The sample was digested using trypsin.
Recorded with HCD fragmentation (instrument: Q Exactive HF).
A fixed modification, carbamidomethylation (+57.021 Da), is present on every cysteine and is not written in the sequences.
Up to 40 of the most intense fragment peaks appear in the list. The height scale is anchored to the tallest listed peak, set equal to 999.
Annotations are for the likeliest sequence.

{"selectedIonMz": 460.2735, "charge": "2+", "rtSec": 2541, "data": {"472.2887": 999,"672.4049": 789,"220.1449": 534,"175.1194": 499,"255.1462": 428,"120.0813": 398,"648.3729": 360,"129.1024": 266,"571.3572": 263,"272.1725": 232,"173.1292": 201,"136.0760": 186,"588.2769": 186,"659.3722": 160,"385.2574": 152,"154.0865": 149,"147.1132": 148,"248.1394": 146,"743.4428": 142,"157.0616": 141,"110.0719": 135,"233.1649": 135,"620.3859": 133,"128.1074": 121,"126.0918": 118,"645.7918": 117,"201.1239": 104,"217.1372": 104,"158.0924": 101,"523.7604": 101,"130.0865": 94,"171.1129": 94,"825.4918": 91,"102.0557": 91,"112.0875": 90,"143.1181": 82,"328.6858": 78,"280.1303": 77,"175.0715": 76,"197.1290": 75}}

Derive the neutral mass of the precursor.
Mass (neutral) 918.532 Da, computed as (m/z − 1.00728) × 2.

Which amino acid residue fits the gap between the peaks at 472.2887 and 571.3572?
The residue matching the gap of 99.0685 is valine (V), residue mass 99.0684.

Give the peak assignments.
{"y(1)+": 175.1194, "y(2)+": 272.1725, "y(3)+": 385.2574, "y(4)+": 472.2887, "y(5)+": 571.3572, "b(6)+": 648.3729, "y(1)-NH3+": 158.0924, "y(2)-NH3+": 255.1462, "imm R-NH3": 112.0875, "imm Y": 136.0760}

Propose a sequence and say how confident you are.
KYGVSLPR
Estimated confidence: 99%

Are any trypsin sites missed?
1 in total, after K1.

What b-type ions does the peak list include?
b6.

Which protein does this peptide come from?
C40 family peptidase (KB449_12120, A0ABT6TIN6, Cohnella hashimotonis), residues 85 to 92.